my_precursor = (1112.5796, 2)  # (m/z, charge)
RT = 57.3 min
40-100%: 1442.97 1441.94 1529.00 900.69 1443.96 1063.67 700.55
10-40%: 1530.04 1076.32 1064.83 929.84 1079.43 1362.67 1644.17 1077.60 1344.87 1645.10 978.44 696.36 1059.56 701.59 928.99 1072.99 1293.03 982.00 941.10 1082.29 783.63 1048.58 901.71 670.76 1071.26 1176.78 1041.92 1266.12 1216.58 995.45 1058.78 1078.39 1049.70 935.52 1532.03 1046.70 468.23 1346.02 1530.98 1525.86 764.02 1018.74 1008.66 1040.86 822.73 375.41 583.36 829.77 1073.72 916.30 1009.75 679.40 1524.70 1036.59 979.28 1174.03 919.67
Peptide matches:
1. PQELLDSPPALYAEPLDSLR [almost certain, 99%]
Modifications: none
Elemental formula: C100H158N24O33
Theoretical neutral mass: 2223.1423 Da
Precursor error: +1.0 ppm
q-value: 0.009
Neutral mass: 2223.145 Da
Termini: one end was not made by the enzyme
Interpreted peaks:
375.41,y_3
679.40,b_6-NH3
696.36,b_6
700.55,y_6
701.59,y_6+i
783.63,b_7
822.73,y_15^2
900.69,y_8
901.71,y_8+i
1046.70,y_9-NH3
1048.58,b_10
1063.67,y_9
1064.83,y_9+i
1176.78,y_10
1344.87,y_12
1346.02,y_12+i
1441.94,y_13
1442.97,y_13+i
1529.00,y_14
1530.04,y_14+i

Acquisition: Organism: Homo sapiens. The study identifies direct substrates of the tyrosine phosphatase SHP2 (PTPN11) by combining three phosphoproteomic experiments in SHP2-knockout HEK293 cells re-expressing wild-type or substrate-trapping (C459S/D425A) SHP2 after EGF stimulation. The experiments are pull-down of the trapping mutant complex, global phosphotyrosine profiling, and an in vitro dephosphorylation assay of vanadate-released trapped substrates. DOK1 pull-downs were used for validation. Sample details: strain: HEK293 SHP2 knockout; material: cells; genotype: wild-type SHP2; treatment: EGF. Digestion enzyme: trypsin. For these measurements the instrument was LTQ Orbitrap Velos and fragmentation was done by CID. Expect fragment mass errors of up to 0.5 m/z.